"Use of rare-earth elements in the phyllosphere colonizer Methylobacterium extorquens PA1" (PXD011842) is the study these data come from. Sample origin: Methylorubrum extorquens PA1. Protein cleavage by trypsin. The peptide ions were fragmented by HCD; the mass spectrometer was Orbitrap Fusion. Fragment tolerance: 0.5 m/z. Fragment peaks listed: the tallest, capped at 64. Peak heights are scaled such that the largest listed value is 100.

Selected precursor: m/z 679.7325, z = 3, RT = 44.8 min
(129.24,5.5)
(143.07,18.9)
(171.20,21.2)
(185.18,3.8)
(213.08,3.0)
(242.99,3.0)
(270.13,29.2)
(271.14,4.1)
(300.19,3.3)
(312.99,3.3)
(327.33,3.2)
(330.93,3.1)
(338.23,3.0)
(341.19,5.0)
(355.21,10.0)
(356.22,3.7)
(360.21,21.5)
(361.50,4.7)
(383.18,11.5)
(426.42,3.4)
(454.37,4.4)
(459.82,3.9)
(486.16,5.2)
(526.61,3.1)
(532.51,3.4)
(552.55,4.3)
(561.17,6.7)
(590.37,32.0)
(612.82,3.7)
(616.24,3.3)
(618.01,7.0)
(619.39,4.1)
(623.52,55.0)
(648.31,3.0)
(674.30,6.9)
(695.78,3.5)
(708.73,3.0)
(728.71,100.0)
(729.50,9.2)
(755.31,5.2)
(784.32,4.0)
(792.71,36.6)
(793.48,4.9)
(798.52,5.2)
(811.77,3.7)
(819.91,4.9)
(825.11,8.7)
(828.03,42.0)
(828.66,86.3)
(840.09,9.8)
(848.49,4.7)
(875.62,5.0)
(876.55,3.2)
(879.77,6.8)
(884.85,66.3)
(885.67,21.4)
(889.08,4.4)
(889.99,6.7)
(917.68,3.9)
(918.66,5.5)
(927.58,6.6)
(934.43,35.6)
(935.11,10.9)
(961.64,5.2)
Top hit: AVVLAKPGRIDLSLEDKGR 90%
Modifications: none | Elemental formula: C89H157N27O27 | Error: +0.7 ppm | Cleavages seen: 6 of 18 | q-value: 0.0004 | Residues whose order the peaks leave open: A1-V2, P7-D16, K17-R19
Labelled peaks:
(129.24,5.5) [?]
(143.07,18.9) [a2]
(171.20,21.2) [b2]
(185.18,3.8) [?]
(213.08,3.0) [?]
(242.99,3.0) [?]
(270.13,29.2) [b3]
(271.14,4.1) [?]
(300.19,3.3) [?]
(312.99,3.3) [?]
(327.33,3.2) [?]
(330.93,3.1) [?]
(338.23,3.0) [?]
(341.19,5.0) [?]
(355.21,10.0) [a4]
(356.22,3.7) [?]
(360.21,21.5) [y3]
(361.50,4.7) [?]
(383.18,11.5) [b4]
(426.42,3.4) [?]
(454.37,4.4) [b5]
(459.82,3.9) [?]
(486.16,5.2) [?]
(526.61,3.1) [?]
(532.51,3.4) [?]
(552.55,4.3) [?]
(561.17,6.7) [?]
(590.37,32.0) [y16(3+)]
(612.82,3.7) [?]
(616.24,3.3) [?]
(618.01,7.0) [?]
(619.39,4.1) [?]
(623.52,55.0) [y17(3+)]
(648.31,3.0) [?]
(674.30,6.9) [?]
(695.78,3.5) [?]
(708.73,3.0) [?]
(728.71,100.0) [y13(2+)]
(729.50,9.2) [?]
(755.31,5.2) [?]
(784.32,4.0) [?]
(792.71,36.6) [y14(2+)]
(793.48,4.9) [?]
(798.52,5.2) [?]
(811.77,3.7) [?]
(819.91,4.9) [?]
(825.11,8.7) [?]
(828.03,42.0) [y15(2+)]
(828.66,86.3) [?]
(840.09,9.8) [?]
(848.49,4.7) [?]
(875.62,5.0) [?]
(876.55,3.2) [?]
(879.77,6.8) [?]
(884.85,66.3) [y16(2+)]
(885.67,21.4) [?]
(889.08,4.4) [?]
(889.99,6.7) [?]
(917.68,3.9) [?]
(918.66,5.5) [?]
(927.58,6.6) [?]
(934.43,35.6) [y17(2+)]
(935.11,10.9) [?]
(961.64,5.2) [?]